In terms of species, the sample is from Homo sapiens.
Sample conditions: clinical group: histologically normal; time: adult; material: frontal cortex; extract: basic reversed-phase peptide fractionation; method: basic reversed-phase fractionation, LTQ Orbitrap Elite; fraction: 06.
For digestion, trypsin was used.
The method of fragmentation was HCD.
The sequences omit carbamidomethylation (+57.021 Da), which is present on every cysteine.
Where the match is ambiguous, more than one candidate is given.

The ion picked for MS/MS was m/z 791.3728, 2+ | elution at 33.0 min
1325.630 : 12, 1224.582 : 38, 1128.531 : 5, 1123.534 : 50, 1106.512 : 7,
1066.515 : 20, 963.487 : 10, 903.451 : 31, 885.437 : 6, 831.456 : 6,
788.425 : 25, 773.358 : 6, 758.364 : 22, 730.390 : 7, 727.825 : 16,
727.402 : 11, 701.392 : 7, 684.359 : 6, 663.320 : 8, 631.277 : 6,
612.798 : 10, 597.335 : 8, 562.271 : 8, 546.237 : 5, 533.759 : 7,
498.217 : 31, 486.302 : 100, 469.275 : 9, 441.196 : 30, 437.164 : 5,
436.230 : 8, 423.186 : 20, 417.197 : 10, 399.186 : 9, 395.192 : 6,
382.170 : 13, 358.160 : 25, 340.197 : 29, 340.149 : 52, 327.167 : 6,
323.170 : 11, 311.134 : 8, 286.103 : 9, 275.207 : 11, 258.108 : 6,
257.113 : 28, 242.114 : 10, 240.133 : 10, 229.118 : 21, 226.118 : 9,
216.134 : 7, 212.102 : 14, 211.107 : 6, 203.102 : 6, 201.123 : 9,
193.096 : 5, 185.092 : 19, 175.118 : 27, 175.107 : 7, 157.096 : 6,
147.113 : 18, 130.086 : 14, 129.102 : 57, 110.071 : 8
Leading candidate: (ac)-DVTTGYDSSQPNKK
Match confidence: 99%
Chemical formula: C66H104N18O27
Precursor mass error: -0.5 ppm
From protein: Glucose 1,6-bisphosphate synthase (PGM2L1, Q6PCE3)
Residues: 530-543
Organism: Homo sapiens
Measured neutral mass: 1580.731 Da
Stretches of unproven order: D1-V2, S9-Q10, P11-N12
Interpreted peaks: [(486.302, "y4"), (129.102, "y1-H2O"), (340.149, "b3-H2O"), (1123.534, "y10"), (1224.582, "y11"), (903.451, "y8"), (498.217, "b5-H2O"), (441.196, "b4-H2O"), (340.197, "internal-PNK"), (257.113, "b2"), (358.160, "b3"), (788.425, "y7"), (229.118, "a2"), (1066.515, "y9"), (423.186, "internal-TTGY"), (185.092, "internal-TT-H2O"), (147.113, "y1"), (130.086, "y1-NH3"), (212.102, "internal-PN"), (1325.630, "y12"), (275.207, "y2"), (612.798, "y11^2"), (469.275, "y4-NH3"), (201.123, "internal-VT"), (226.118, "internal-QP"), (597.335, "y5-NH3"), (663.320, "y12^2"), (562.271, "y10^2"), (1106.512, "y10-NH3"), (175.107, "internal-TT-CO"), (533.759, "y9^2"), (701.392, "y6"), (684.359, "y6-NH3"), (203.102, "internal-TT"), (885.437, "y8-H2O"), (437.164, "internal-TGYD")]